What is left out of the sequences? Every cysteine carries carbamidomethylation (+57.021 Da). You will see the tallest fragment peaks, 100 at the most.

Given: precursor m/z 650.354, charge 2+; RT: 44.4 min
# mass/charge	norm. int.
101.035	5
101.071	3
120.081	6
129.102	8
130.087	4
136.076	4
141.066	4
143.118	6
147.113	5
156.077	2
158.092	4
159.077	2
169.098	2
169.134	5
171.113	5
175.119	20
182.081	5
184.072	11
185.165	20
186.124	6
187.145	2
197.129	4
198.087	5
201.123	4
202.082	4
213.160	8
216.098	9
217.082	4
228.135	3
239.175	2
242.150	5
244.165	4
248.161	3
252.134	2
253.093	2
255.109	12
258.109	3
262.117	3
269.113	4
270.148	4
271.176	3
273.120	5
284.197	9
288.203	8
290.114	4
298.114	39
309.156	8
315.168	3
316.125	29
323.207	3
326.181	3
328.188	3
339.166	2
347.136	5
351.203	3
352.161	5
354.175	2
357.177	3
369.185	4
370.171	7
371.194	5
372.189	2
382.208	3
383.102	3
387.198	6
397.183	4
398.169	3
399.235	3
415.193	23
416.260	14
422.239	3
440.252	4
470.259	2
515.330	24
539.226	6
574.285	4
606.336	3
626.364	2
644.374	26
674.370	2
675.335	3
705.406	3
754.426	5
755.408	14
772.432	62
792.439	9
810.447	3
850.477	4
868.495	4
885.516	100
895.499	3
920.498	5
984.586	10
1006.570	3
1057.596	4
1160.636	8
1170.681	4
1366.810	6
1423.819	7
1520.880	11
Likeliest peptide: (carb)-GTNVLQEVQLR (good, 85%)
Modified residues: carbamylation on the N-terminus
Formula: C54H94N18O19
Calculated monoisotopic mass: 1298.6943 Da
Measured neutral mass: 1298.693 Da
Residues the ladder does not order: none
Labelled peaks: 101.035: b1 | 101.071: Q immonium | 158.092: y1-NH3 | 175.119: y1 | 184.072: b2-H2O | 185.165: internal VL-CO | 198.087: internal TN-H2O | 202.082: b2 | 213.160: internal VL | 216.098: internal TN | 228.135: internal VQ | 242.150: internal LQ | 258.109: internal QE | 271.176: y2-NH3 | 288.203: y2 | 298.114: b3-H2O | 315.168: internal TNV | 316.125: b3 | 339.166: internal QEV-H2O | 357.177: internal QEV | 371.194: internal LQE | 387.198: a4 | 397.183: b4-H2O | 398.169: b4-NH3 | 399.235: y3-NH3 | 415.193: b4 | 416.260: y3 | 470.259: internal VLQE | 515.330: y4 | 626.364: y5-H2O | 644.374: y5 | 754.426: y6-H2O | 755.408: y6-NH3 | 772.432: y6 | 868.495: y7-NH3 | 885.516: y7 | 984.586: y8

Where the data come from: The sample was prepared from Mus musculus. Sample conditions: strain: C57BL/6; material: knee joint cartilage; health: osteoarthritis (anterior cruciate ligament transection). Cleaved with trypsin. Instrument of acquisition: Q Exactive HF.